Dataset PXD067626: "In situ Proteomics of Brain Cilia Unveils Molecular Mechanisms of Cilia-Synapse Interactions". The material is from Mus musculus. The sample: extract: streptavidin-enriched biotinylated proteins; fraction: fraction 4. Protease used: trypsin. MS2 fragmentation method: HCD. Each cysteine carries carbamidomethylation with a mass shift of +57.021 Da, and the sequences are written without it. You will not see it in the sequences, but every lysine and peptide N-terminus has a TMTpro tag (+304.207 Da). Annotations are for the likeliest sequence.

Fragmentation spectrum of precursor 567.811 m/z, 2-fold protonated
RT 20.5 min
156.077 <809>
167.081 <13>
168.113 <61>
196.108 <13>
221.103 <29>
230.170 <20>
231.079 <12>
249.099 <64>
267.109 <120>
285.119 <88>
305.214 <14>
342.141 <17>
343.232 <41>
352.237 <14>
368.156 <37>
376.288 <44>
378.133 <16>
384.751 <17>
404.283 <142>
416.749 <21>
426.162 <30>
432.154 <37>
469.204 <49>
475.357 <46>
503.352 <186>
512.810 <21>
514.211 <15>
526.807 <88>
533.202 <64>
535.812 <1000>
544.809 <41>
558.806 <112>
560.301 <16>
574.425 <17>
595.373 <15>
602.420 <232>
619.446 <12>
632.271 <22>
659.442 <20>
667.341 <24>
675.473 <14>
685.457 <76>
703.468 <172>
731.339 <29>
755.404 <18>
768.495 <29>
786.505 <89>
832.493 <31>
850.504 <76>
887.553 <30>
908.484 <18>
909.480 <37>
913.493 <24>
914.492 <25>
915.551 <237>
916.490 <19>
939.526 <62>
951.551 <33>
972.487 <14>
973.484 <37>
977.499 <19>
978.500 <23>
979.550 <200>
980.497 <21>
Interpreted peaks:
156.077: y1
285.119: y2
432.154: y3
533.202: y4
632.271: y5
731.339: y6
404.283: b1
503.352: b2
602.420: b3
703.468: b4
850.504: b5
979.550: b6
267.109: y2-H2O
368.156: y3-CH4SO
469.204: y4-CH4SO
667.341: y6-CH4SO
685.457: b4-H2O
786.505: b5-CH4SO
832.493: b5-H2O
915.551: b6-CH4SO
376.288: a1
475.357: a2
574.425: a3
675.473: a4
951.551: a6
535.812: p-CH4SO²⁺
558.806: p-H2O²⁺
378.133: int(TM(ox)E)
305.214: tag ion
Proposed sequence: VVVTM(ox)EH
Confidence: secure, 99%
Modified residues: oxidation on M5; Molecular formula: C43[13C]7H84N10[15N]2O15S; Calculated monoisotopic mass: 1133.6075 Da; Matched intensity: 81%; Neutral mass: 1133.607 Da; Termini: one end was not made by the enzyme